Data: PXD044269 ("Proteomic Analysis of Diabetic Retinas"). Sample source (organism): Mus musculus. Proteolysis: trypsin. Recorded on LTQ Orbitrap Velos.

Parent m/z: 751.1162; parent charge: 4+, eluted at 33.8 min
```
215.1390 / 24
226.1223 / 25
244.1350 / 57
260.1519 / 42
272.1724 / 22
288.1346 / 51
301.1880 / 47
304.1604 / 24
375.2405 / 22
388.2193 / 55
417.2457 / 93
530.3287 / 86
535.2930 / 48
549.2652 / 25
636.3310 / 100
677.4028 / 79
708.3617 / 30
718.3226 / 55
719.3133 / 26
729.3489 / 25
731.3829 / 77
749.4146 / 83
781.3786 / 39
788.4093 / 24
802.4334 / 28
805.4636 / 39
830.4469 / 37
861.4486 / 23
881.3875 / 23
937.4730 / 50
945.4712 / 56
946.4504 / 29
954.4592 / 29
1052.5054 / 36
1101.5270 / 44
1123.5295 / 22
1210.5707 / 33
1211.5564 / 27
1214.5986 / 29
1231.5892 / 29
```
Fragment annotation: y3 at 301.1880, y4 at 388.2193, y5 at 535.2930, y6 at 636.3310, y7 at 749.4146, y9 at 937.4730, y10 at 1052.5054, y11 at 1123.5295, y12 at 1210.5707, b6 at 731.3829, b7 at 830.4469, b8 at 945.4712, b11 at 1231.5892, b11-NH3 at 1214.5986, int(LT) at 215.1390
Ranked matches:
* YRLPSNVDQSALSC[Carbamidomethyl]SLSADGMLTFSGPK - fairly confident
Modifications: carbamidomethylation on C14
Molecular formula: C128H205N35O44S2
Theoretical neutral mass: 3000.4321 Da
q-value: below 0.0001
Protein: Alpha-crystallin A chain (Cryaa, P24622)